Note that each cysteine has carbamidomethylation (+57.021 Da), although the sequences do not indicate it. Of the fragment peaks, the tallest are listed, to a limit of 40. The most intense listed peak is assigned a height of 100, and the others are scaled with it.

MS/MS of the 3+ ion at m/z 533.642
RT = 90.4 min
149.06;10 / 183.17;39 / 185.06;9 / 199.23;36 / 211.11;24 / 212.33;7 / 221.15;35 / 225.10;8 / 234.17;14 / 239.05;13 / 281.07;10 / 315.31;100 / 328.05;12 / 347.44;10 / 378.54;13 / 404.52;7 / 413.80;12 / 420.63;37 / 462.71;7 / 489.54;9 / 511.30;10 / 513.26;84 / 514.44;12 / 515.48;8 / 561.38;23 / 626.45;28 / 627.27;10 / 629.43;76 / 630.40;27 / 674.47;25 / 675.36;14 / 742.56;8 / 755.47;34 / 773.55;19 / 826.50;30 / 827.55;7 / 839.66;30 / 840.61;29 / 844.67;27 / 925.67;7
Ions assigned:
y2 +SK 234.17
y5 +DVI 561.38
y6 +L 674.47
y7 +V 773.55
y8 +A 844.67
b5 513.26
b6 +I 626.45
b7 +E 755.47
b8 +A 826.50
b9 +V 925.67
b2-NH3 211.11
b7²⁺ or y7-H2O²⁺ 378.54
b8²⁺ or y8-H2O²⁺ 413.80
b5+i 514.44
b6+i 627.27
y6+i 675.36
Sequence: RAGLDIEAVLDVISK (very high)
Molecular formula: C70H123N19O23; Monoisotopic mass: 1597.9039 Da; Explained intensity: 41%; Backbone bonds with an ion: 7 of 14; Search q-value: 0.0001; Precursor neutral mass: 1597.904 Da

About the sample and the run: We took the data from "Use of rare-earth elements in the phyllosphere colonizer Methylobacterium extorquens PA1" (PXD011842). Species sampled: Methylorubrum extorquens PA1. Recorded for this sample: strain: PA1; material: bacterial cells. Proteins were subjected to digestion with trypsin. For these measurements the instrument was Orbitrap Fusion and fragmentation was done by HCD. Fragment tolerance: 0.5 m/z.